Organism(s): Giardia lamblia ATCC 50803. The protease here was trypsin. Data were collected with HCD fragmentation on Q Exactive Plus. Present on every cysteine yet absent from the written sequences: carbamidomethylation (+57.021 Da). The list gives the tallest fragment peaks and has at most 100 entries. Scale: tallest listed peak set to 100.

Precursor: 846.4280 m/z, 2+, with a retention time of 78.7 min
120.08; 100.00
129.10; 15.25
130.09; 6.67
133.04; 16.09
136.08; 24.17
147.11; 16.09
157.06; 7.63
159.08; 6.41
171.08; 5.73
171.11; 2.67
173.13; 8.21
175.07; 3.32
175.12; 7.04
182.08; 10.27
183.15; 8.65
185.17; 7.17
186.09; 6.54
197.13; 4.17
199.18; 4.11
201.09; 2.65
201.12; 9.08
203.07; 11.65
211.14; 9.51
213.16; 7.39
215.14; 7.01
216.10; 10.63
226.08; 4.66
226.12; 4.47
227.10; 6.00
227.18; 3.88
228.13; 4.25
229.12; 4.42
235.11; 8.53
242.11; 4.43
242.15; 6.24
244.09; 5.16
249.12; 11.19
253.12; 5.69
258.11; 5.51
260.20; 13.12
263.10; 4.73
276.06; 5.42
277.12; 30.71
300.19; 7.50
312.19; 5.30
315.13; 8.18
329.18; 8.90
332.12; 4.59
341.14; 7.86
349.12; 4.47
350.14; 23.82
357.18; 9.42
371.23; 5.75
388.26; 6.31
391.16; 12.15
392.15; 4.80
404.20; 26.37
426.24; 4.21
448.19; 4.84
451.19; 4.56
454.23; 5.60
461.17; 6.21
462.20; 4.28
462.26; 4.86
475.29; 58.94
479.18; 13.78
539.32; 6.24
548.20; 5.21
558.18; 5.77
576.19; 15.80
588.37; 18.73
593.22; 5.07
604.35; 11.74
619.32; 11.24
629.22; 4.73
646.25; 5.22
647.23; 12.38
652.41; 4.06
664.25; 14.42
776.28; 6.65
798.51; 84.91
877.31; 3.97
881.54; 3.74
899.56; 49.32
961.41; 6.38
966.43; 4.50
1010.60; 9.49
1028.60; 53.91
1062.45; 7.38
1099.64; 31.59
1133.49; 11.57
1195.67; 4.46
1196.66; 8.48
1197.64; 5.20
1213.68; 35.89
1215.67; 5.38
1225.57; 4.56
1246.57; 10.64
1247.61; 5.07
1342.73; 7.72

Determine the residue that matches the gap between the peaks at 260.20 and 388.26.
For a gap of 128.06, the match is glutamine (Q), with residue mass 128.06.

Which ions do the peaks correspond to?
y1 = 147.11, y2 = 260.20, y3 = 388.26, y4 = 475.29, y5 = 588.37, y7 = 798.51, y8 = 899.56, y9 = 1028.60, y10 = 1099.64, y11 = 1213.68, y12 = 1342.73, b2 = 203.07, b3 = 350.14, b4 = 479.18, b5 = 593.22, b6 = 664.25, y1-H2O = 129.10, y1-NH3 = 130.09, y3-NH3 = 371.23, y8-H2O = 881.54, y9-H2O = 1010.60, y11-H2O = 1195.67, y11-NH3 = 1196.66, b4-H2O = 461.17, b5-NH3 = 576.19, b6-H2O = 646.25, b6-NH3 = 647.23, b7-NH3 = 776.28, a2 = 175.07, a4 = 451.19, internal IS-CO = 173.13, internal PL-CO = 183.15, internal NA = 186.09, internal LI-CO = 199.18, internal AE = 201.09, internal IS = 201.12, internal PL = 211.14, internal SQ = 216.10, internal EN-H2O = 226.08, internal LI = 227.18, internal DF-CO = 235.11, internal QL = 242.15, internal EN = 244.09, internal FE-CO = 249.12, internal DF = 263.10, internal FE = 277.12, internal TPL = 312.19, internal ENA = 315.13, internal ISQ = 329.18, internal FEN = 391.16, internal DFE = 392.15, internal FENA = 462.20, internal PLISQ = 539.32, Imm-F = 120.08

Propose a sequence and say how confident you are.
SDFENAETPLISQLK (0.99)

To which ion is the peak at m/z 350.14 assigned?
m/z 350.14 is due to b3, that is, the first 3 residues (SDF), charge 1+.

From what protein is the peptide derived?
FAD/FMN dependent oxidoreductase (GL50803_009719, A8B5M1, Giardia intestinalis), residues 78 to 92.

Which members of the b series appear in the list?
b2, b3, b4, b5 and b6.